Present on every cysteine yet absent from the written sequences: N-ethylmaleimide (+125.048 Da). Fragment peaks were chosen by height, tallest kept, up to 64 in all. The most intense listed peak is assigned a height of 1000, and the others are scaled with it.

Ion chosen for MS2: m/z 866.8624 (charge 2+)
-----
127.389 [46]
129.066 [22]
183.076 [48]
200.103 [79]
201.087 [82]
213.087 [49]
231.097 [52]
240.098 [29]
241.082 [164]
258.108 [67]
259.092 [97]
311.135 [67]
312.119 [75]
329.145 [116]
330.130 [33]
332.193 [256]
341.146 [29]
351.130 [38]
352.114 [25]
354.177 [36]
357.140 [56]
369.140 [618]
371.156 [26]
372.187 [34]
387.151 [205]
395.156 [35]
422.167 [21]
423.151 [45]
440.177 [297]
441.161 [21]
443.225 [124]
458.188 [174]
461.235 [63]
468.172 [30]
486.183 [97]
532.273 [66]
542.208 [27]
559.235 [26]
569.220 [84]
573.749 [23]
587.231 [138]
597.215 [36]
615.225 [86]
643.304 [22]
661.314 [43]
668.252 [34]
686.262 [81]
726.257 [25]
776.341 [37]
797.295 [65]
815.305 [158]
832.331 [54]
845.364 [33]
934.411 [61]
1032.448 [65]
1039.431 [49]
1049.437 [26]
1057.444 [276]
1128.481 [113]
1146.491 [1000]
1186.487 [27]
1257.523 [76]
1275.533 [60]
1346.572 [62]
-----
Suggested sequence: EEQAEPDGTDEAEK[+114.0429]A (99%)
Mods: a diglycine remnant of ubiquitin on K14
Monoisotopic mass: 1731.7071 Da
Mass error: +1.8 ppm
Intensity explained: 79%
Protein match: Myosin-4 (unc-54, P02566)
Protein's organism: Caenorhabditis elegans
Observed mass: 1731.710 Da
Termini: one end was not made by the enzyme
Order taken from the database: G8-T9, K14-A15
Fragment assignments: 1146.491 (y10), 369.140 (b3-H2O), 440.177 (b4-H2O), 332.193 (y2), 387.151 (b3), 458.188 (b4), 241.082 (b2-H2O), 587.231 (b5), 443.225 (y3-H2O), 329.145 (EQA internal), 1128.481 (y10-H2O), 259.092 (b2), 486.183 (PDGTD internal), 615.225 (PDGTDE internal), 569.220 (b5-H2O), 201.087 (AE internal), 200.103 (QA internal), 1257.523 (y11-H2O), 312.119 (EAE-H2O internal), 258.108 (EQ internal), 311.135 (EQA-H2O internal), 532.273 (y4), 461.235 (y3), 1346.572 (y12), 934.411 (y8), 1275.533 (y11), 231.097 (a2), 213.087 (PD internal), 183.076 (AE-H2O internal), 661.314 (y5), 776.341 (y6), 354.177 (EK[+114.0429]-H2O internal), 372.187 (EK[+114.0429] internal), 330.130 (EAE internal), 240.098 (EQ-H2O internal), 559.235 (a5), 371.156 (PDGT internal), 1049.437 (y9), 573.749 (y10++), 643.304 (y5-H2O), 441.161 (b4-NH3)

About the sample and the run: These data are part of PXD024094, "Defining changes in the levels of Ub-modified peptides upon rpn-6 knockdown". The sample was prepared from Caenorhabditis elegans. Conditions of this sample: material: whole worms; genotype: wild type; time: day 5 of adulthood; extract: diGly (K-ε-GG) peptide enrichment; treatment: rpn-6 RNAi. The proteins had been digested by trypsin. Setup: Q Exactive HF, HCD.